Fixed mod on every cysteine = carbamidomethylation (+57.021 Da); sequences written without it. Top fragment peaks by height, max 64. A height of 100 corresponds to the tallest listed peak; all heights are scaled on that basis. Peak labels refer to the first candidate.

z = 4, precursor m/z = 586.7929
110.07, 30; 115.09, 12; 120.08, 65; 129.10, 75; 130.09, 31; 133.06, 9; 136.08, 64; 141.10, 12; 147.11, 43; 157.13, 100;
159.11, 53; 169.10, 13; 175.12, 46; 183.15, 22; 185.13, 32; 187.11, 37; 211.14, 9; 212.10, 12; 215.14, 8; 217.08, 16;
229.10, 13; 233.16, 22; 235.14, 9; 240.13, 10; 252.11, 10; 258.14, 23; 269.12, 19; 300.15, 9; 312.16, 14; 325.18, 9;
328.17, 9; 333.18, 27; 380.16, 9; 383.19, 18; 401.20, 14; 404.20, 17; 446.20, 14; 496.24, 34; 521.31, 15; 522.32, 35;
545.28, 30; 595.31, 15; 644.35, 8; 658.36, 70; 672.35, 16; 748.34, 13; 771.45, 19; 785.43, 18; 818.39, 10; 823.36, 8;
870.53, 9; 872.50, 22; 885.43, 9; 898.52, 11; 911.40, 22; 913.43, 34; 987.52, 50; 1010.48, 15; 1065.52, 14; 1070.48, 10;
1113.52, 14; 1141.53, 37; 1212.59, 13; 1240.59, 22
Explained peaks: y1 at 147.11 | y3 at 333.18 | y4 at 496.24 | y5 at 595.31 | b2 at 169.10 | b8 at 913.43 | b9 at 1010.48 | b10 at 1141.53 | b11 at 1240.59 | y1-H2O at 129.10 | y1-NH3 at 130.09 | y2-H2O at 258.14 | a2 at 141.10 | a8 at 885.43 | a10 at 1113.52 | a11 at 1212.59 | int(PNG) at 269.12 | int(PMV) at 328.17 | imm H at 110.07 | imm Y at 136.08
Possible sequences:
#1 APLNEHNHPMVLPNGQVYGEK (prob. 90%)
Modifications: none | Formula: C103H158N30O31S | Theoretical neutral mass: 2343.1430 Da | Mass error: -0.2 ppm | Bond coverage: 9 of 20 | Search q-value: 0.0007 | Measured neutral mass: 2343.142 Da | Stretches of unproven order: A1-P2, L3-H8, L12-Q16, G19-E20

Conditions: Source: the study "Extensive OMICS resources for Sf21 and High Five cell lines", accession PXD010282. Species listed for the study: Spodoptera frugiperda and Trichoplusia ni. Recorded for this sample: strain: Sf21; material: cells; extract: tryptic peptides, high pH reversed-phase prefractionated; method: MaxQuant Andromeda peak list, HCD FTMS. The proteins had been digested by trypsin. Fragments with a clear isotope pattern were recalculated as singly charged ions.